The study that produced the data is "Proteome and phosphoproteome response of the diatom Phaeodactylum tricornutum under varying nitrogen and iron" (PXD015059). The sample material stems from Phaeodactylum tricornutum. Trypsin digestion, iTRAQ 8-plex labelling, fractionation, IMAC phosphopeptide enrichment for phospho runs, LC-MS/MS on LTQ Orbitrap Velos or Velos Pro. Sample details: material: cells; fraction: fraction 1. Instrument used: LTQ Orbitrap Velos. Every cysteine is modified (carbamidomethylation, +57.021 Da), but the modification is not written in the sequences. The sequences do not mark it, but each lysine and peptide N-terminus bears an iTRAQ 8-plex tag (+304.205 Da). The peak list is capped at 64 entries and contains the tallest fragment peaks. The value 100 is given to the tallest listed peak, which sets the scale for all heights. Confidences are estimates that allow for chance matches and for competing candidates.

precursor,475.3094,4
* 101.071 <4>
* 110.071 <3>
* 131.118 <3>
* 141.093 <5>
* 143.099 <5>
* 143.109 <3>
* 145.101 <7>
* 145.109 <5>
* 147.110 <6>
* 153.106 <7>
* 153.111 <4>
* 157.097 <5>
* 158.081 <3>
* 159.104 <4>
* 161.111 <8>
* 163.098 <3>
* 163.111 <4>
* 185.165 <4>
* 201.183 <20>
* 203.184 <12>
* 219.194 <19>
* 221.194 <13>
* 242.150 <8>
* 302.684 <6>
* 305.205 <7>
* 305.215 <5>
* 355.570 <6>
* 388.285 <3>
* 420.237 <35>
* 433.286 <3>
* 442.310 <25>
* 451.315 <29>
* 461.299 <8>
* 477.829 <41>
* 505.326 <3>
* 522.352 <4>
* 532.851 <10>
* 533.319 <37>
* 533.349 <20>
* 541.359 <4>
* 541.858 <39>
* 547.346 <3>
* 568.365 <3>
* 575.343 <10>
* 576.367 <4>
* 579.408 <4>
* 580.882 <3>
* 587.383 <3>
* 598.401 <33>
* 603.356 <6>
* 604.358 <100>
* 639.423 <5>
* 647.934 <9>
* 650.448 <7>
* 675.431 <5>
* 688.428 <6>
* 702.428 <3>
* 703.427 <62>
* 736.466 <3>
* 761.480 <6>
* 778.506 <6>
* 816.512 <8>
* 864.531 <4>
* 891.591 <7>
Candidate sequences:
- DIAVIQAKK: 0.99
Modified residues: only the fixed ones | Elemental formula: C65[13C]21H152N21[15N]3O22 | Precursor mass error: -2.3 ppm | Intensity explained: 64% | Cleavages seen: 8 of 8 | Order not fixed by the main ion series: none
Explained peaks:
* 101.071 <4> (immonium Q)
* 110.071 <3> (n/a)
* 131.118 <3> (n/a)
* 141.093 <5> (n/a)
* 143.099 <5> (n/a)
* 143.109 <3> (n/a)
* 145.101 <7> (n/a)
* 145.109 <5> (n/a)
* 147.110 <6> (n/a)
* 153.106 <7> (n/a)
* 153.111 <4> (n/a)
* 157.097 <5> (n/a)
* 158.081 <3> (n/a)
* 159.104 <4> (n/a)
* 161.111 <8> (n/a)
* 163.098 <3> (n/a)
* 163.111 <4> (n/a)
* 185.165 <4> (n/a)
* 201.183 <20> (n/a)
* 203.184 <12> (n/a)
* 219.194 <19> (n/a)
* 221.194 <13> (n/a)
* 242.150 <8> (internal IQ)
* 302.684 <6> (n/a)
* 305.205 <7> (n/a)
* 305.215 <5> (cleaved tag)
* 355.570 <6> (n/a)
* 388.285 <3> (n/a)
* 420.237 <35> (b_1+)
* 433.286 <3> (n/a)
* 442.310 <25> (y_2++)
* 451.315 <29> (y_1+)
* 461.299 <8> (n/a)
* 477.829 <41> (y_3++)
* 505.326 <3> (a_2+)
* 522.352 <4> (n/a)
* 532.851 <10> (n/a)
* 533.319 <37> (b_2+)
* 533.349 <20> (y_4-NH3++)
* 541.359 <4> (n/a)
* 541.858 <39> (y_4++)
* 547.346 <3> (n/a)
* 568.365 <3> (n/a)
* 575.343 <10> (n/a)
* 576.367 <4> (a_3+)
* 579.408 <4> (n/a)
* 580.882 <3> (n/a)
* 587.383 <3> (n/a)
* 598.401 <33> (y_5++)
* 603.356 <6> (n/a)
* 604.358 <100> (b_3+)
* 639.423 <5> (y_6-NH3++)
* 647.934 <9> (y_6++)
* 650.448 <7> (n/a)
* 675.431 <5> (a_4+)
* 688.428 <6> (n/a)
* 702.428 <3> (n/a)
* 703.427 <62> (b_4+)
* 736.466 <3> (n/a)
* 761.480 <6> (n/a)
* 778.506 <6> (n/a)
* 816.512 <8> (b_5+)
* 864.531 <4> (n/a)
* 891.591 <7> (n/a)